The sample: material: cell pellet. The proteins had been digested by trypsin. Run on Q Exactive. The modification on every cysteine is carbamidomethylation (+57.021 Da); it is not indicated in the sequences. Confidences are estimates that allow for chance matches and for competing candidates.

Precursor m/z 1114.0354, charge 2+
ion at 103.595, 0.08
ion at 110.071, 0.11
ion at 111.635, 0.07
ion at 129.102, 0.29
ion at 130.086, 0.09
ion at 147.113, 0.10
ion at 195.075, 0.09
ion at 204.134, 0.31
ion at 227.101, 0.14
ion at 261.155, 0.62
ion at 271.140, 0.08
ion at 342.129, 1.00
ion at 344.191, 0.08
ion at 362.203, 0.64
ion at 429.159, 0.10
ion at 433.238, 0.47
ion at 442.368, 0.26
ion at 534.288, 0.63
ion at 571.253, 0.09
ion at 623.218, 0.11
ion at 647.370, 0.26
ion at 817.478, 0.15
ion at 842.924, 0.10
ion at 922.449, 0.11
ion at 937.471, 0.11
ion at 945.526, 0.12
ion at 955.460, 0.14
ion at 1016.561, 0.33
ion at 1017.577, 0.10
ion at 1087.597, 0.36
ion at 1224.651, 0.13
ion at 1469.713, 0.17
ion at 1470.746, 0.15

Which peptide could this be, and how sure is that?
ETSPEDVGGMHAAQGILTATGGK
Conf.: confident
Competing matches: none in contention

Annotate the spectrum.
y1 = 147.113; y2 = 204.134; y3 = 261.155; y4 = 362.203; y5 = 433.238; y6 = 534.288; y7 = 647.370; y9 = 817.478; y10 = 945.526; y11 = 1016.561; y12 = 1087.597; y13 = 1224.651; y20++ = 955.460; y1-H2O = 129.102; y1-NH3 = 130.086; y4-H2O = 344.191; internal PE = 227.101; internal AAQ = 271.140; internal PED = 342.129; internal SPED = 429.159; immonium H = 110.071

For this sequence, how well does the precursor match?
The calculated m/z equals 1114.0366; accordingly, the error equals -1.1 ppm.

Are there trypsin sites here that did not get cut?
Count: 0.